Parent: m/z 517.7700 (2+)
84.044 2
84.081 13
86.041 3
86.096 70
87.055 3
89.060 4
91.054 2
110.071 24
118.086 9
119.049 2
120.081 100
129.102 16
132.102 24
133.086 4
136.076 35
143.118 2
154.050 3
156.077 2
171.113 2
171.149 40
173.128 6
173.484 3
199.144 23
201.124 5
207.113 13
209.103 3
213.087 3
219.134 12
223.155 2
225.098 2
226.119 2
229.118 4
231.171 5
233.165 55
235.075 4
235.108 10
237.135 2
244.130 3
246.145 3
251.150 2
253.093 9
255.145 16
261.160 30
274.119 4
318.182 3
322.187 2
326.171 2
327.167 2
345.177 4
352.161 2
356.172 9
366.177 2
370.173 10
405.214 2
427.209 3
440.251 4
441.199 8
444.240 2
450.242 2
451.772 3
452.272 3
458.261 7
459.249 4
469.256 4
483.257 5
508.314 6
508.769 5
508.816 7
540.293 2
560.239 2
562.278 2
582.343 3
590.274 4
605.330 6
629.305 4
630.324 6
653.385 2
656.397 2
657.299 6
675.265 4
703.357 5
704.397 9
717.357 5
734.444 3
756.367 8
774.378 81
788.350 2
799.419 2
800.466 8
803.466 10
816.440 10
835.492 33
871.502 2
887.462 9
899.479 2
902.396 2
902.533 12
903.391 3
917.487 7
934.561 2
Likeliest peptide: FLGSFIDHV
Confidence in the match: very high
Mods: none
Mass error: +2.1 ppm
Intensity explained: 52%
From protein: Meckelin (TMEM67, Q5HYA8)
Protein positions: 880-888
Neutral mass: 1033.525 Da
Residues whose order the peaks leave open: none
Fragment assignments:
y1 118.086
y2 255.145
y3 370.173
y4 483.257
y5 630.324
y6 717.357
y7 774.378
y8 887.462
y8^2 444.240
b2 261.160
b3 318.182
b4 405.214
y2-H2O 237.135
y3-H2O 352.161
y7-H2O 756.367
a2 233.165
precursor-H2O^2 508.769
int(LG-CO) 143.118
int(LG) 171.113
int(ID-CO) 201.124
int(SF-CO) 207.113
int(DH-CO) 225.098
int(ID) 229.118
int(SF) 235.108
int(DH) 253.093
int(IDH) 366.177
L/I immonium 86.096
H immonium 110.071
F immonium 120.081

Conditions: This sample is of Homo sapiens origin. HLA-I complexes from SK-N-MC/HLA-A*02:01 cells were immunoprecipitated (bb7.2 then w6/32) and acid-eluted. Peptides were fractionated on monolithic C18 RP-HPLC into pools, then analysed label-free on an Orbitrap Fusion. Sample conditions: run type: fraction series; strain: SK-N-MC expressing HLA-A*02:01; material: cells; health: Ewing sarcoma; treatment: interferon gamma; dose: 100 IU/mL; time: 24 h; extract: HLA class I peptides (bb7.2 immunoprecipitation); fraction: 1. Protease digestion: not performed. Mass spectrometer Orbitrap Fusion, fragmentation HCD.